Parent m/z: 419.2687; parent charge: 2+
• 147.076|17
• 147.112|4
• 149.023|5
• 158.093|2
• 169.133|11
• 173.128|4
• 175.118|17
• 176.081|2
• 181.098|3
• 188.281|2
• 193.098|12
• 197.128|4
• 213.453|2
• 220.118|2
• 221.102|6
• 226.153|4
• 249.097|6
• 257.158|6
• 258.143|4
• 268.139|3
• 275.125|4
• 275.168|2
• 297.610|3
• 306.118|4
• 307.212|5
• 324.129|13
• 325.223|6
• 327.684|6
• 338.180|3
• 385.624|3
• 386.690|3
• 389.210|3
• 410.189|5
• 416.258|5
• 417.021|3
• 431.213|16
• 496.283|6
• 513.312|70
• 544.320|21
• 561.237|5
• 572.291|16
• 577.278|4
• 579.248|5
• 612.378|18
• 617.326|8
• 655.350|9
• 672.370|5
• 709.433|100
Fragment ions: 158.093 (y(1)-NH3), 169.133 (PV-CO internal), 175.118 (y(1)), 197.128 (PV internal), 226.153 (b(2)), 257.158 (y(4) 2+), 307.212 (b(3)-H2O), 325.223 (b(3)), 416.258 (y(3)), 496.283 (y(4)-NH3), 513.312 (y(4)), 612.378 (y(5)), 709.433 (y(6))
Call: KPVPLQR (99%)
Modifications: none
Formula: C38H68N12O9
Monoisotopic mass: 836.5232 Da
Explained intensity: 54%
Neutral mass: 836.523 Da

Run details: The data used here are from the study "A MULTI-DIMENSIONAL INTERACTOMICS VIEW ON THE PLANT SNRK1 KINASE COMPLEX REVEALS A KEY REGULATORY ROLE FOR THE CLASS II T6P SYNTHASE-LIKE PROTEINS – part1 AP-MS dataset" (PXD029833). The material is from Arabidopsis thaliana. Digested with trypsin.